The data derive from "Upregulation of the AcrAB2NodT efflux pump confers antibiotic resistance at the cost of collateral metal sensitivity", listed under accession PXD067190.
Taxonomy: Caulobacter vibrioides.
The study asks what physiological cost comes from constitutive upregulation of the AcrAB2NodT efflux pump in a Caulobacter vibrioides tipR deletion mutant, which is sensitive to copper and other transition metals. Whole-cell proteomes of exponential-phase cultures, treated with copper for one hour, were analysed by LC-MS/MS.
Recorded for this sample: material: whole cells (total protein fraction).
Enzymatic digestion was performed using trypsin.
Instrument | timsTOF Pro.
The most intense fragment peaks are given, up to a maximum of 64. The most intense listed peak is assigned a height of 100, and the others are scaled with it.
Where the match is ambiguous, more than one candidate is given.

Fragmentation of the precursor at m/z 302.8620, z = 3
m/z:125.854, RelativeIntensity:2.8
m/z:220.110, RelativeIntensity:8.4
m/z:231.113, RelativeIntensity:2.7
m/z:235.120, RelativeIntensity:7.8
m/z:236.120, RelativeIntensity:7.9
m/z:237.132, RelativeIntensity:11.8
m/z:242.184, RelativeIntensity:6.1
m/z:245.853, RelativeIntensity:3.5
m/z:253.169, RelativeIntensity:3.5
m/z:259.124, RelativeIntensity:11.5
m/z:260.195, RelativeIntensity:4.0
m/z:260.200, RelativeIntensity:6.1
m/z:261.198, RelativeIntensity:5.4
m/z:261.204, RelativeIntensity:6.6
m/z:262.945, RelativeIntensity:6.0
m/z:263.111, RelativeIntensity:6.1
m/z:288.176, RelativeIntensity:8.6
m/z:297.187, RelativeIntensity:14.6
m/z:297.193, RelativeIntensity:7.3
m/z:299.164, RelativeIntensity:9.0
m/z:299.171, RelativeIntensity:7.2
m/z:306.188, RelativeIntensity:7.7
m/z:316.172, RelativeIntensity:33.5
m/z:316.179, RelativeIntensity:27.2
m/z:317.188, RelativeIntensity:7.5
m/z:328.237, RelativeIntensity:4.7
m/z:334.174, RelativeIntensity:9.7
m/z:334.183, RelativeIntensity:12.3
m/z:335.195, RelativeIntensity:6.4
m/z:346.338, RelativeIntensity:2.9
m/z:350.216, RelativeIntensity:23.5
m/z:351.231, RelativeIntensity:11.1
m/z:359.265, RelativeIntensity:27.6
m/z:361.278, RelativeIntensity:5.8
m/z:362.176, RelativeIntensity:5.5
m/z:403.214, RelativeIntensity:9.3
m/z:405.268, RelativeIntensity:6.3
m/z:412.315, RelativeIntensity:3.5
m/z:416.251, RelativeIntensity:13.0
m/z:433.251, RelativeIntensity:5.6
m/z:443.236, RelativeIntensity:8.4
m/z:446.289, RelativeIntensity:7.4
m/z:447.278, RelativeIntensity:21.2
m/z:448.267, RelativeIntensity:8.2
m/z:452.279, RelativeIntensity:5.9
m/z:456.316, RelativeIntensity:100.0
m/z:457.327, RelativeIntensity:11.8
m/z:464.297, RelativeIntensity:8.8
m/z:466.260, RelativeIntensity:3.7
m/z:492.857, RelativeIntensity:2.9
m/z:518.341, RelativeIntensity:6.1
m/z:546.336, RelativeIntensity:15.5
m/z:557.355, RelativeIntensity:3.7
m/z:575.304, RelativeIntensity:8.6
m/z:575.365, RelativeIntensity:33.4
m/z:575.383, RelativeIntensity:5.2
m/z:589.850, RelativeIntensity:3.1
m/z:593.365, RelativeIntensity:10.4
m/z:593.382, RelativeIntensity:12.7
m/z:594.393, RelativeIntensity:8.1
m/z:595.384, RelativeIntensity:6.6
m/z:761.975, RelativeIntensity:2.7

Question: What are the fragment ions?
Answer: y2-H2O (242.184), y2 (260.195), prec-NH3+++ (297.187), y5++ (297.193), IVH internal (350.216), y3 (359.265), b4-H2O (433.251), y4 (456.316), y5 (593.382)

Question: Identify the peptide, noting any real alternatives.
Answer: TIVHPVLK - 0.95

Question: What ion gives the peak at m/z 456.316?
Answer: At m/z 456.316 the ion is y4, which denotes the last 4 residues (PVLK), charge 1+.

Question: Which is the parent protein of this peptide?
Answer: Small ribosomal subunit protein uS17 (rpsQ, Q9A8U4), residues 26 to 33.

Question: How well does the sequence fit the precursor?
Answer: Theoretical m/z 302.8639; mass error -6.2 ppm.

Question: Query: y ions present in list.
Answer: y2, y3, y4 and y5.